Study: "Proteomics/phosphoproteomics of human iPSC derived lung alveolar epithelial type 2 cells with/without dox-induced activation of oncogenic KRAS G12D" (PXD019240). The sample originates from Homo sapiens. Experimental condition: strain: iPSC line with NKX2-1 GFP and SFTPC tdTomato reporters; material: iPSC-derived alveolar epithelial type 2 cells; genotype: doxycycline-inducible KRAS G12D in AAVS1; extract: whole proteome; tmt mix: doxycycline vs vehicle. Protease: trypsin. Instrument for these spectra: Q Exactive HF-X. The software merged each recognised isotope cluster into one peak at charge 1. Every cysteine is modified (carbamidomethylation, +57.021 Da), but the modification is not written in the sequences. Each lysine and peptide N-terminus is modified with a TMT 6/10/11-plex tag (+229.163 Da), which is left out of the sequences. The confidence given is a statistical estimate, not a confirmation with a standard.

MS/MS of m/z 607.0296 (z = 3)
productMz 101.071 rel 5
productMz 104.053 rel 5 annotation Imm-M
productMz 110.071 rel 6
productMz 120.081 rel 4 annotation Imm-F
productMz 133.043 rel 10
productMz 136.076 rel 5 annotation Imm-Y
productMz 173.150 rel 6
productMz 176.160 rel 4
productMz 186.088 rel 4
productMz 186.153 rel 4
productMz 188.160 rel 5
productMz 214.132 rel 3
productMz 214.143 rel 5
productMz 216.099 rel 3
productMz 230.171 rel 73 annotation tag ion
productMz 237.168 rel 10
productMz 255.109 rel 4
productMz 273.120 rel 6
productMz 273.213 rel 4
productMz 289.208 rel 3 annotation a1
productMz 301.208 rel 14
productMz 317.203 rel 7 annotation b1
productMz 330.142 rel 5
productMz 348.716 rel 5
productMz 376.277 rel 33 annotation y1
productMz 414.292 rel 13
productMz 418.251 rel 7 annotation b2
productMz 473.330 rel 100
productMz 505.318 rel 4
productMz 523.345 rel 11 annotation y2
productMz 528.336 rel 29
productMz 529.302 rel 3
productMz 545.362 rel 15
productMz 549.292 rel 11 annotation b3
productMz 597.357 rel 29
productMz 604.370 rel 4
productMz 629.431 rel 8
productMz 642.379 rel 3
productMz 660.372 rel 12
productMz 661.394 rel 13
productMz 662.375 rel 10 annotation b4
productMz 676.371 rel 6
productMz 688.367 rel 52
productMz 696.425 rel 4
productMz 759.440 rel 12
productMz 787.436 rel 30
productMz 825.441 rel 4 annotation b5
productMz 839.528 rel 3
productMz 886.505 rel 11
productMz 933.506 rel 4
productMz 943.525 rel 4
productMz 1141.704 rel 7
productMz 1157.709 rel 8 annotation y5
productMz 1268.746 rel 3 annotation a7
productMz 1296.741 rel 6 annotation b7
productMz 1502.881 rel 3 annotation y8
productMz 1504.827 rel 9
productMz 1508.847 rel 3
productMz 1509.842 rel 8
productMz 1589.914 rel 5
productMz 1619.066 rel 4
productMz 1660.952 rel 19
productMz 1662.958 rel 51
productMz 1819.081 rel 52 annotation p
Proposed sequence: STMLYNKFK, probability 0.90
Modifications: only the fixed ones; Chemical formula: C76[13C]12H142N15[15N]3O20S; Calculated monoisotopic mass: 1818.0682 Da; Precursor error: -0.7 ppm; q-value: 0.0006; Stretches of unproven order: N6-K7